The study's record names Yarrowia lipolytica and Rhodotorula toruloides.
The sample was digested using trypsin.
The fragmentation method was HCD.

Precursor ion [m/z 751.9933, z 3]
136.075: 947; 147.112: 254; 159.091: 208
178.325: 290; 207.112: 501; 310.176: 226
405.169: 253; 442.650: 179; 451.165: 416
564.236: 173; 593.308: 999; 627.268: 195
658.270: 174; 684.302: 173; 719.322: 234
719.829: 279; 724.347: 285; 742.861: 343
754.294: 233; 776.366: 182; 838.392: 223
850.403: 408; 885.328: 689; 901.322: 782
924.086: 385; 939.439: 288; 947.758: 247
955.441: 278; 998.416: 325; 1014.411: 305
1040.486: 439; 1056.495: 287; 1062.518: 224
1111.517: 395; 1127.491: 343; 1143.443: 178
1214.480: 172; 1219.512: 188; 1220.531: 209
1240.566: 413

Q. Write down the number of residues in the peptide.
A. Length: 19 residues.

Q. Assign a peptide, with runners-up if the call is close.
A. SGWHGDNM[Oxidation]IEATTNMPWYK (0.90)

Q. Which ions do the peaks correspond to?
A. 136.08 imm Y, 147.11 y1, 159.09 imm W, 310.18 y2, 442.65 b8-NH3 2+, 451.17 b8 2+, 593.31 y4, 658.27 b12 2+, 724.35 y5, 754.29 b7, 838.39 y6, 901.32 b8, 939.44 y7, 1014.41 b9, 1040.49 y8, 1111.52 y9, 1127.49 prec 2+, 1143.44 b10, 1214.48 b11, 1240.57 y10

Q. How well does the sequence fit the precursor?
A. The computed m/z is 751.9946; the error is therefore -1.7 ppm.